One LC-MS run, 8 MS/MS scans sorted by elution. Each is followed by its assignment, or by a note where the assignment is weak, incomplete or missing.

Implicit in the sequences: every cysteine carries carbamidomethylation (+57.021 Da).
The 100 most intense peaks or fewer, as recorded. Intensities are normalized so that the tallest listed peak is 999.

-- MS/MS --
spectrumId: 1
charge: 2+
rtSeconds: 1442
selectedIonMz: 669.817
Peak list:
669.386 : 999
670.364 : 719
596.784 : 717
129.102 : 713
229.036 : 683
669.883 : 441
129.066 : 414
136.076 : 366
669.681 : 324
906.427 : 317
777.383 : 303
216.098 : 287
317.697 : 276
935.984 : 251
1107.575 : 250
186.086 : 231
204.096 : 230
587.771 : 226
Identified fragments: 204.096 -> y3; 777.383 -> b7; 906.427 -> b8; 596.784 -> b11++; 129.066 -> y2-H2O; 186.086 -> y3-H2O; 587.771 -> b11-H2O++
Interpretation: KANFTSQETQGAG
Chance of being right: 90%
Intensity explained: 31%
Taxon: Homo sapiens

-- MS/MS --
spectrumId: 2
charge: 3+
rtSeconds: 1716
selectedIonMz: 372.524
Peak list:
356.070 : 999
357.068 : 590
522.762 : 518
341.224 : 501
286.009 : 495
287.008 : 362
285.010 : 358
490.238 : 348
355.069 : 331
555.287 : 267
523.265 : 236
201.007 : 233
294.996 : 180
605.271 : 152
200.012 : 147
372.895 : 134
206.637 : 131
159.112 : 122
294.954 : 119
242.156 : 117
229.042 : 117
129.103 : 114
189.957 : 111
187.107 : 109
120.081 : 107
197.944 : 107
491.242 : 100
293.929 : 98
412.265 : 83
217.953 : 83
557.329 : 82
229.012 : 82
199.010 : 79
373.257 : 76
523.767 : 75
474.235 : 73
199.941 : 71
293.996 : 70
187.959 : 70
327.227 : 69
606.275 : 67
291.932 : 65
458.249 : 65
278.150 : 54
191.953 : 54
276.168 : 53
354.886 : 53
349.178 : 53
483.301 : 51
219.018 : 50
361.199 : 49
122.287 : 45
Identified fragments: no ion series assigned
Interpretation: unknown

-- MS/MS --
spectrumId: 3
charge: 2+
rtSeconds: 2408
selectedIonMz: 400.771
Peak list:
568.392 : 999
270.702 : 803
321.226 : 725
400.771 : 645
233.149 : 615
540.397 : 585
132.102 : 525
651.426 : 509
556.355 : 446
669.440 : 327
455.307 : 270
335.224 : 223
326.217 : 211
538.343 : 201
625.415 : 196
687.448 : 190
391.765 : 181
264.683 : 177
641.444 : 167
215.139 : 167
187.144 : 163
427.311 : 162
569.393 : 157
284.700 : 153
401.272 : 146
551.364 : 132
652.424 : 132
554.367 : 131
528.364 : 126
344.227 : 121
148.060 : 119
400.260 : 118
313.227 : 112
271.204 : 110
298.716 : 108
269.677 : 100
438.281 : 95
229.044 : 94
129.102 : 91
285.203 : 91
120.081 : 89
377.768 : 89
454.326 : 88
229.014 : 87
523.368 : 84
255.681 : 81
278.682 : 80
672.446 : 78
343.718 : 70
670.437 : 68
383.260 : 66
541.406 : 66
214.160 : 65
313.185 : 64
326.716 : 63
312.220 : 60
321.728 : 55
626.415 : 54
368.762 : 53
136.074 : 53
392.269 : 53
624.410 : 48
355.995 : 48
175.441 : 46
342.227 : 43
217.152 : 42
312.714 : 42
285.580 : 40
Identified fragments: 132.102 -> y1; 233.149 -> y2; 672.446 -> y6; 342.227 -> b3; 455.307 -> b4; 568.392 -> b5; 284.700 -> b5++; 669.440 -> b6; 335.224 -> b6++; 215.139 -> y2-H2O; 438.281 -> b4-NH3; 551.364 -> b5-NH3; 651.426 -> b6-H2O; 326.217 -> b6-H2O++; 427.311 -> a4; 540.397 -> a5; 641.444 -> a6; 391.765 -> prec-H2O++; 400.771 -> prec++; 285.203 -> b5++ 13C; 326.716 -> b6-H2O++ 13C; 392.269 -> prec-H2O++ 13C; 401.272 -> prec++ 13C; 569.393 -> b5 13C; 652.424 -> b6-H2O 13C; 670.437 -> b6 13C
Interpretation: KRGILTL
Chance of being right: 75%
Not ruled out: KRVALTI, 10%
The evidence is split between these peptides.

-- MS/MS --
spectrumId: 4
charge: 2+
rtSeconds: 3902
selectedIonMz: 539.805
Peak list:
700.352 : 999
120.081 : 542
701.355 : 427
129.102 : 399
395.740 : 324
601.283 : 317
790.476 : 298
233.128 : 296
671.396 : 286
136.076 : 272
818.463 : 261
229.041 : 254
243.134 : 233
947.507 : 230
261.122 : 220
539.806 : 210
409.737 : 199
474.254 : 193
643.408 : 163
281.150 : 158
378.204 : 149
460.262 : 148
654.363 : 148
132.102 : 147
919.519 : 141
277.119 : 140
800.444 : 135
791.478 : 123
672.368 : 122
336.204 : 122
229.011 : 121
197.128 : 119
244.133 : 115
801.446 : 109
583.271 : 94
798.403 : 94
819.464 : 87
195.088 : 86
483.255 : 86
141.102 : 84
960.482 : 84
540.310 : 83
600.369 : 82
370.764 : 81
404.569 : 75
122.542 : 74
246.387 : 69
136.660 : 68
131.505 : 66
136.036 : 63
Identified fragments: 132.102 -> y1; 600.369 -> b5; 671.396 -> b6; 336.204 -> b6++; 818.463 -> b7; 409.737 -> b7++; 947.507 -> b8; 474.254 -> b8++; 243.134 -> y2-H2O; 654.363 -> b6-NH3; 800.444 -> b7-H2O; 790.476 -> a7; 919.519 -> a8; 539.806 -> prec++; 120.081 -> F immonium; 540.310 -> prec++ 13C; 791.478 -> a7 13C; 801.446 -> b7-H2O 13C; 819.464 -> b7 13C
Interpretation: KARFPAFEL
Chance of being right: 75%

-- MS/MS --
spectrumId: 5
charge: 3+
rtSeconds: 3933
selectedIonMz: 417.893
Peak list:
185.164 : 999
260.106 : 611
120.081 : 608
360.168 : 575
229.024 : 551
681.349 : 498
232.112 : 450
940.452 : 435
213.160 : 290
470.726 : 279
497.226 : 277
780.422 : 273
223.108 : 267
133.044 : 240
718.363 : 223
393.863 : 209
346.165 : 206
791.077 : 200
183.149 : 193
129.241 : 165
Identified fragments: no ion series assigned
Interpretation: none found

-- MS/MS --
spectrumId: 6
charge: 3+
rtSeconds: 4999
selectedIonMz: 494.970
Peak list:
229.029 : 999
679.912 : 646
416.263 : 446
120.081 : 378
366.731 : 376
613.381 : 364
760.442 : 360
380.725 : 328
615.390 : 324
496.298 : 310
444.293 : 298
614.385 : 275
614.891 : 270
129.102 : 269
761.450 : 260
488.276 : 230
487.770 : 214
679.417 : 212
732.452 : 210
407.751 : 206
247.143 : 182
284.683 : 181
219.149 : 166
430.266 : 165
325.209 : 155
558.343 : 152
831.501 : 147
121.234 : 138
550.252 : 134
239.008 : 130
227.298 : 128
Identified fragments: no ion series assigned
Interpretation: no reliable match

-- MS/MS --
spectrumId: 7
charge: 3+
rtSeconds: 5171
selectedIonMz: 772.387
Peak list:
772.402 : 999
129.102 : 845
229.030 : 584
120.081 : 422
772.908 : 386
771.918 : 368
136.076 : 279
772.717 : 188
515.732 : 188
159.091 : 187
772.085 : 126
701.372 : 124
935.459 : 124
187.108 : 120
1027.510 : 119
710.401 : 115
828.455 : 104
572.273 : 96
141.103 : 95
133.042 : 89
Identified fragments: no ion series assigned
Interpretation: no peptide assigned

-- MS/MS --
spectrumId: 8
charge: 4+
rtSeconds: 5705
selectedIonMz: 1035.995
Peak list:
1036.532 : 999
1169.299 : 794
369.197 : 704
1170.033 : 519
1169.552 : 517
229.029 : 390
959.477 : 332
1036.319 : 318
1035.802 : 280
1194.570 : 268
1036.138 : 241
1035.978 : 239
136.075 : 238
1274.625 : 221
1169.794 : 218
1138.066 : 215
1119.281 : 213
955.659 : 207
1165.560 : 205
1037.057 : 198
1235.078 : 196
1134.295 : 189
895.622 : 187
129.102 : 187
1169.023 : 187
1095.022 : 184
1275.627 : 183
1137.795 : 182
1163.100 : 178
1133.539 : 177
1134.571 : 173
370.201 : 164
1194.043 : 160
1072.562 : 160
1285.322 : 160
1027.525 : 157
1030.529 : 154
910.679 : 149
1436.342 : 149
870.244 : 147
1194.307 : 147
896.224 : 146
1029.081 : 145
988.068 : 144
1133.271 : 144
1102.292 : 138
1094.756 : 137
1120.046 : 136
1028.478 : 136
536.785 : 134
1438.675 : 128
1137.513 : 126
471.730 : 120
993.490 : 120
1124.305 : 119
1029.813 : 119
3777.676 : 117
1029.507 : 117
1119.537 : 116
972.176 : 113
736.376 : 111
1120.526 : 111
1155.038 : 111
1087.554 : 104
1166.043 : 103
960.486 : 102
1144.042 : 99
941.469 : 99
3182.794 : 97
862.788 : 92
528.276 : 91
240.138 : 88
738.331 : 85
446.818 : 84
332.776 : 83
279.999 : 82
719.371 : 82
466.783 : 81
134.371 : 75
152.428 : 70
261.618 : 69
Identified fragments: no ion series assigned
Interpretation: unidentified

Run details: Species sampled: Homo sapiens. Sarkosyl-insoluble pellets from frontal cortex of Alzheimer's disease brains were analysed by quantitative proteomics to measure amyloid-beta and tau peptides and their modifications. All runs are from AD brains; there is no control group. Sample details: material: frontal cortex; clinical group: Alzheimer's disease. The protease used was Lys-N. Precursors were fragmented using HCD; instrument: Orbitrap Eclipse.